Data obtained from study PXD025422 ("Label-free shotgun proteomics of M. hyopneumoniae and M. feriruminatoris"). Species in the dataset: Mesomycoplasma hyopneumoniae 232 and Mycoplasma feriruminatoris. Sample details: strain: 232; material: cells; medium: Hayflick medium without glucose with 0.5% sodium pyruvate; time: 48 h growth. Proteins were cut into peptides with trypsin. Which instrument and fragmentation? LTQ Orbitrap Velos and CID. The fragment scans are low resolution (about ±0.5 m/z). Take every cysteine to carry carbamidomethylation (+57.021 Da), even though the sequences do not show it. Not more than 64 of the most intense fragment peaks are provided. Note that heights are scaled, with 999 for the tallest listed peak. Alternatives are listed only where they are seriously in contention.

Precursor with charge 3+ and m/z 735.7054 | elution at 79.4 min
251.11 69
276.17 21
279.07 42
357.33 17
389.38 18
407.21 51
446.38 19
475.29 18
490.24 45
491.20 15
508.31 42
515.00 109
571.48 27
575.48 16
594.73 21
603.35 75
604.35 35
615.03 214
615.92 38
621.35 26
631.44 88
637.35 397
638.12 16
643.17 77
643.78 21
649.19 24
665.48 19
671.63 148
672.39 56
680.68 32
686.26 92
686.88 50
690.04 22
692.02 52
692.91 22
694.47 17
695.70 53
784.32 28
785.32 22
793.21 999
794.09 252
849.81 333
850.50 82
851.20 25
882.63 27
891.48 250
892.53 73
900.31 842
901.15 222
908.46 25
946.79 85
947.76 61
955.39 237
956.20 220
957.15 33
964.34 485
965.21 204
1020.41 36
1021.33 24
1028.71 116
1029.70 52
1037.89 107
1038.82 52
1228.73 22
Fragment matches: y5 (665.48); y7 (891.48); y8++ (515.00); y9++ (571.48); y10 (1228.73); y10++ (615.03); y11++ (671.63); y13++ (793.21); y14++ (849.81); y15++ (900.31); y16++ (964.34); y17++ (1037.89); b2 (279.07); b3 (407.21); b4 (508.31); b5 (621.35); y17-H2O+++ (686.26); b4-H2O (490.24); b5-H2O (603.35); a2 (251.11); y16-H2O++ or y16-NH3++ (955.39); y8 or y17-H2O++ (1028.71); b4-H2O isotope (491.20); y7 isotope (892.53)
Peptide call: MFQTINEISIHPELYNQK (99%)
Formula: C99H153N25O30S; Error: +0.4 ppm; Cleavages seen: 11 of 17; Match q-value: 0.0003; Organism: Mesomycoplasma hyopneumoniae; Order not fixed by the main ion series: N6-E7, P12-E13, L14-K18